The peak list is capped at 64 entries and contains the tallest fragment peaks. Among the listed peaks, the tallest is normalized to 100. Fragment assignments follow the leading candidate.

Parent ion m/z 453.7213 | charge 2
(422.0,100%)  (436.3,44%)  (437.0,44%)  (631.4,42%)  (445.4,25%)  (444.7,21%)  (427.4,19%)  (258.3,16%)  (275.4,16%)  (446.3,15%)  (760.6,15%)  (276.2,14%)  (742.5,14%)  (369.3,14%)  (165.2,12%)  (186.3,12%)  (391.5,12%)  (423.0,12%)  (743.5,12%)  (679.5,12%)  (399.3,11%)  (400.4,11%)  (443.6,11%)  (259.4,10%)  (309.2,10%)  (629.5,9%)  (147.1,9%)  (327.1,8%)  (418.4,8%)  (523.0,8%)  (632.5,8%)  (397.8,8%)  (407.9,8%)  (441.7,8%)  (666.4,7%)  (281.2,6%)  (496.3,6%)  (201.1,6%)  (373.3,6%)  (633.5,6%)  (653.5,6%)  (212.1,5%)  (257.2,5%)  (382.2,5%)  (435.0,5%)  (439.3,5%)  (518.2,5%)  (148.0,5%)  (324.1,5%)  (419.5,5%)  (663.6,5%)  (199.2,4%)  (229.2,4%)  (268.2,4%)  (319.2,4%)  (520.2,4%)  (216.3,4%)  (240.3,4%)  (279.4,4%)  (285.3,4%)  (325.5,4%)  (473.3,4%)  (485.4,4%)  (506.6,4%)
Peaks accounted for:
ion	m/z
y1 +K	147.1
y5	631.4
b4	518.2
b3-NH3	373.3
y2-H2O or b2-H2O	258.3
b2 or y2	276.2
b6-H2O or y6-NH3	742.5
y5 M+1	632.5
Top candidate: M[Oxidation]QNQLEK
How sure: likely, 70%
Competing matches: nothing close
Neutral mass: 905.428 Da

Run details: Digest: trypsin. Fragments were measured at unit resolution, so match them within 0.5 m/z.